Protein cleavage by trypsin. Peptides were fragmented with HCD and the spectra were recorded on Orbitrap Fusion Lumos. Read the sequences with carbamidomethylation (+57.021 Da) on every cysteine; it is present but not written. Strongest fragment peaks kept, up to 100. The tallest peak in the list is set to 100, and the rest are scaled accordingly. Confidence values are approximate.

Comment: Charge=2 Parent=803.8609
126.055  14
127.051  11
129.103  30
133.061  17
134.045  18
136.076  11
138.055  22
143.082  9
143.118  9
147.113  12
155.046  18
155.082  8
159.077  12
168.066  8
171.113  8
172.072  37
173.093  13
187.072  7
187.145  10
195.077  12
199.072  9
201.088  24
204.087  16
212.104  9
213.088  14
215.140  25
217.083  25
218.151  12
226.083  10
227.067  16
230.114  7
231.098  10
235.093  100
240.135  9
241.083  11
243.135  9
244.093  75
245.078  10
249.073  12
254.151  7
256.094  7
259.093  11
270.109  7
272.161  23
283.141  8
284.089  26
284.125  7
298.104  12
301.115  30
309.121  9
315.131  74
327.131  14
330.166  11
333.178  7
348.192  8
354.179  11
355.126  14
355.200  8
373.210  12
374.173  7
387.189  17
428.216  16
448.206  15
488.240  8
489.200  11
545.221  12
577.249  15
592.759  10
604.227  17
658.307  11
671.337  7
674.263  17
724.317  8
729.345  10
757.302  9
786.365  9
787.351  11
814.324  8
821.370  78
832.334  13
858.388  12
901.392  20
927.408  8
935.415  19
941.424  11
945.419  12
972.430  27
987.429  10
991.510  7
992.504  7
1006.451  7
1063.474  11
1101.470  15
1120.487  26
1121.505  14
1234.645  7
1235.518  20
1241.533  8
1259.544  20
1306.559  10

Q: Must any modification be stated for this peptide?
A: Modifications to report: none.

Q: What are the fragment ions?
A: 134.045 y1 +D; 235.093 y2 +T; 244.093 b2 +DQ; 315.131 b3 +A; 428.216 b4 +L; 671.337 b6 +KD; 786.365 b7 +D; 901.392 b8 +D; 972.430 b9 +A; 1101.470 b10 +E; 1259.544 b12 +TG; 217.083 y2-18; 330.166 y3-18; 387.189 y4-18; 488.240 y5-18; 226.083 b2-18; 227.067 b2-17; 298.104 b3-17; 592.759 b11-18^2; 1241.533 b12-18; 254.151 int TGL-18; 272.161 int TGL; 373.210 int TGLT

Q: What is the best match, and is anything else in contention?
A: DQALKDDDAETGLTD, probability 0.99

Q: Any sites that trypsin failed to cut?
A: 1 skipped, after K5.

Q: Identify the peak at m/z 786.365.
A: The peak at m/z 786.365 is assigned to b7, which represents the first 7 residues (DQALKDD), charge 1+.

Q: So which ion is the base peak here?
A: m/z 235.093 represents y2, namely the last 2 residues (TD), charge 1+.

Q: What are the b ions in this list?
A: b2, b3, b4, b6, b7, b8, b9, b10 and b12.